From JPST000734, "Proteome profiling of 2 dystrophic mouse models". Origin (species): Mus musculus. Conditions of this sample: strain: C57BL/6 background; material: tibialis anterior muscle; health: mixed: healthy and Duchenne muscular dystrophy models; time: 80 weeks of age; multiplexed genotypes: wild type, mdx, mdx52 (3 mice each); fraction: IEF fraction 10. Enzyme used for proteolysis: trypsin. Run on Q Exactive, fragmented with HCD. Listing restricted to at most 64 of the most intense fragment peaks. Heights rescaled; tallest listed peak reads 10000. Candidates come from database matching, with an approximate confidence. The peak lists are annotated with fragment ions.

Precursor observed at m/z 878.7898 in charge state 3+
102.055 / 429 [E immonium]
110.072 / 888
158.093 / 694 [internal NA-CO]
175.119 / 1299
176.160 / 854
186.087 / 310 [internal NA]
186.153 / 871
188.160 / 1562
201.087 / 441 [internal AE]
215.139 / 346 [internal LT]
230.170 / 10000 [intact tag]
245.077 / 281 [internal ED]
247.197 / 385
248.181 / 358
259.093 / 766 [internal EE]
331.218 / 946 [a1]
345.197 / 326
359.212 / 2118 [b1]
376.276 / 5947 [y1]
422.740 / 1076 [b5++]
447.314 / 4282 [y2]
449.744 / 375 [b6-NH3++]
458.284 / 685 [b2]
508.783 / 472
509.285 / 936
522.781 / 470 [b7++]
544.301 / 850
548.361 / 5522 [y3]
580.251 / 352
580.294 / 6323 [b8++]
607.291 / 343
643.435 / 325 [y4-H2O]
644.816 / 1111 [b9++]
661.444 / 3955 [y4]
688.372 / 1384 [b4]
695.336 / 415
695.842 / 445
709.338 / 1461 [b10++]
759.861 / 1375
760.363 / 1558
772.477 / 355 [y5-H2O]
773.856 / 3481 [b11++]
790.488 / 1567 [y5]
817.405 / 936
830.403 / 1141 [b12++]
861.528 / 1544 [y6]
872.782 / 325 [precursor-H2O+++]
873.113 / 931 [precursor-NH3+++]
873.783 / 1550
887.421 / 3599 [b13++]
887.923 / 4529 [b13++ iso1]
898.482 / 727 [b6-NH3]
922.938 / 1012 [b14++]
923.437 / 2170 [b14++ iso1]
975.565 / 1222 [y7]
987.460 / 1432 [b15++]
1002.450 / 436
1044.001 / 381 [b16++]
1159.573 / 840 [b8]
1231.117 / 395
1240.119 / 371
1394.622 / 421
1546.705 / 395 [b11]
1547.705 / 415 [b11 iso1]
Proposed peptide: (+229.16)-EVTERAEDEEEINAELTAK(+229.16) (0.99)
Molecular formula: C105[13C]8H186N26[15N]2O43
Precursor mass error: +1.4 ppm
Share of listed intensity explained: 81%
Backbone bonds with an ion: 16 of 18
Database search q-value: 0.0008
Precursor neutral mass: 2633.348 Da